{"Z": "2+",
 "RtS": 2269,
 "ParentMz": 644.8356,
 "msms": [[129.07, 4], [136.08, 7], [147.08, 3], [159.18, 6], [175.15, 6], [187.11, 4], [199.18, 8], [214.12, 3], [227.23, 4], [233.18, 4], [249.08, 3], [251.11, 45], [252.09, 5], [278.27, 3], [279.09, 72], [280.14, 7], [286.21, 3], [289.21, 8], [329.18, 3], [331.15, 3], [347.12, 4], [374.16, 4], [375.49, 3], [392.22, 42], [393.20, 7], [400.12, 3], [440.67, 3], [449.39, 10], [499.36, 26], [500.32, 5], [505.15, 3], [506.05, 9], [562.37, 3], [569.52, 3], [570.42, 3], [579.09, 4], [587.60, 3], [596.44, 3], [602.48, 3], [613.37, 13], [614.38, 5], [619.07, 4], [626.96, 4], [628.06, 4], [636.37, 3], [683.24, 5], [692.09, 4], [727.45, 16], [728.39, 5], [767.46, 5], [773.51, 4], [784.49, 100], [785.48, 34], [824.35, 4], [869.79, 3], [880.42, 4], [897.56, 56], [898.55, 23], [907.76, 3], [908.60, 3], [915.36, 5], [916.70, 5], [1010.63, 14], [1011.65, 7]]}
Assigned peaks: y1 +R 175.15, y2 +N 289.21, y4 +PL 499.36, y5 +N 613.37, y6 +N 727.45, y7 +G 784.49, y8 +L 897.56, y8^2+ 449.39, y9 +L 1010.63, y9^2+ 506.05, b2 +DY 279.09, b3 +L 392.22, b5 +LG 562.37, y5-17 596.44, y7-17 767.46, b3-18 374.16, a2 251.11, Y immonium 136.08, b3 isotope 393.20, y4 isotope 500.32, y5 isotope 614.38, y6 isotope 728.39, y7 isotope 785.48, y8 isotope 898.55, y9 isotope 1011.65
Candidates, best first:
#1 DYLLGNNPLNR (0.99)
Mods: none; Theoretical neutral mass: 1287.6571 Da; Bonds covered: 8 of 10; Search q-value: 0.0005; From protein: Glucanase (cel9P, Q0PRM9); Specificity: one end was not made by the enzyme; Residues the ladder does not order: D1-Y2, P8-L9

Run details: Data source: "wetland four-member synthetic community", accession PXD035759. Recorded for this sample: organism: Ruminiclostridium cellulolyticum + Desulfovibrio vulgaris + Methanospirillum hungatei + Methanosaeta concilii; strain: H10 + Hildenborough + JF-1 + GP6; material: cells (quad-culture cell pellet); medium: modified VM medium with 10 g/L cellulose. Proteins were digested with trypsin. Which instrument and fragmentation? LTQ Orbitrap Elite and HCD. Fragment tolerance: 0.5 m/z.